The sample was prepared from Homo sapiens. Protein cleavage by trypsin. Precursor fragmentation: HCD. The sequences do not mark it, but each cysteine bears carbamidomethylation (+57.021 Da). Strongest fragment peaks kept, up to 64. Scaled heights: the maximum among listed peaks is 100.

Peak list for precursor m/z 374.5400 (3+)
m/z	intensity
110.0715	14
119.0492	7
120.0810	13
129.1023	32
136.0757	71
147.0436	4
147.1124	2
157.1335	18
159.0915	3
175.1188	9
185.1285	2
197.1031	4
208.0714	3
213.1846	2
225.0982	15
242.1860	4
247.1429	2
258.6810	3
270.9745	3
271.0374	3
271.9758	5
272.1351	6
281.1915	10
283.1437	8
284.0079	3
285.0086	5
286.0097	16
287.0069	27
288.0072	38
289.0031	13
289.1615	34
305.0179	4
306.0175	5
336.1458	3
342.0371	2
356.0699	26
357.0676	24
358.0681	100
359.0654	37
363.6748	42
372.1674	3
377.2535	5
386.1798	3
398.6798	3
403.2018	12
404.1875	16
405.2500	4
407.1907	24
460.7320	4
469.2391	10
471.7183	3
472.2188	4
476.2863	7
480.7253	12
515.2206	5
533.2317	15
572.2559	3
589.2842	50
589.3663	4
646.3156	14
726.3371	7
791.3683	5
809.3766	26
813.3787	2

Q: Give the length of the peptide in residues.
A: The peptide is 9 residues long.

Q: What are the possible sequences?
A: ALKYLEDNR (confidence 0.90)

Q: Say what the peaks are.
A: 136.0757: imm(Y); 157.1335: a2; 175.1188: y1; 185.1285: b2; 272.1351: y2-NH3; 289.1615: y2; 386.1798: y3-H2O; 404.1875: y3; 405.2500: internal-LKY; 460.7320: y7-NH3++; 469.2391: y7++; 476.2863: b4; 515.2206: y4-H2O; 533.2317: y4; 589.3663: b5; 646.3156: y5; 791.3683: y6-H2O; 809.3766: y6

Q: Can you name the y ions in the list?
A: y1, y2, y3, y4, y5, y6 and y7.